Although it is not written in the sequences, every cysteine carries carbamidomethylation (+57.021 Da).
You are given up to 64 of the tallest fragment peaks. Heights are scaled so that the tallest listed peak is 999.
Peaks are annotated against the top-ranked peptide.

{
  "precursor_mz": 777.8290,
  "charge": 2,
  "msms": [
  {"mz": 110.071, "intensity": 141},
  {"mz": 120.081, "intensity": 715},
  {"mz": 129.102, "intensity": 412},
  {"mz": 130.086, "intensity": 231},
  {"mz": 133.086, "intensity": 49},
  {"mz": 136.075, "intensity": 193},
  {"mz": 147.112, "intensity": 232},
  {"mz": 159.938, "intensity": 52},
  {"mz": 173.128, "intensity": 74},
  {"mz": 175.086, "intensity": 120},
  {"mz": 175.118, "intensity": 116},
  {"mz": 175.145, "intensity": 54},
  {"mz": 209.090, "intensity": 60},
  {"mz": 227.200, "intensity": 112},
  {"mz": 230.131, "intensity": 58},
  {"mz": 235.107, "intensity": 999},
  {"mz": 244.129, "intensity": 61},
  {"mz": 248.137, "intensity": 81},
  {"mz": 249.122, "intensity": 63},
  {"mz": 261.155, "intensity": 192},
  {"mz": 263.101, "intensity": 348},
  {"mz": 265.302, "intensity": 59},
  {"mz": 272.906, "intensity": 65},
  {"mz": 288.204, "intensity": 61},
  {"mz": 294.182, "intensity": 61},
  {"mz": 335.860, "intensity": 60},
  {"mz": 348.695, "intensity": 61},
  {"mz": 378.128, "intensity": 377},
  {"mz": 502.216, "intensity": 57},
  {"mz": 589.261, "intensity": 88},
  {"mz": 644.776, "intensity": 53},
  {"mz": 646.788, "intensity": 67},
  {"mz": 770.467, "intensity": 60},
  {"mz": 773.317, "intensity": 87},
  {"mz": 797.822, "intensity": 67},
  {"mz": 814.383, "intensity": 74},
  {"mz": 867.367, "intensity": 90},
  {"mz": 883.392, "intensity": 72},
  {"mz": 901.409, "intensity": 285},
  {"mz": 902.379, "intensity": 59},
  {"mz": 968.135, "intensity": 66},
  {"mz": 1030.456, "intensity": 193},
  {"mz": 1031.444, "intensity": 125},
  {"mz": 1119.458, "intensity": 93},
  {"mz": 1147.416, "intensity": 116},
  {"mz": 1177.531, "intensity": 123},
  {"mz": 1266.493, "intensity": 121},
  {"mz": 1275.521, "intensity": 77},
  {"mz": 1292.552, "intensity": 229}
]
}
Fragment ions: -
Candidate sequences: no reliable match
Precursor neutral mass: 1553.643 Da

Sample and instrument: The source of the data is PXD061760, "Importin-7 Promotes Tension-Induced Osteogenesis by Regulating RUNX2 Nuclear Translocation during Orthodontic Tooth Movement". The sample under study is from Rattus norvegicus. Sample details: material: bone marrow mesenchymal stem cells (lysate); pull-down: anti-IPO7 antibody; extract: immunoprecipitate. Digestion protease: trypsin. MS/MS acquired on Q Exactive. Charge deconvolution was applied to those fragments whose charge was readable.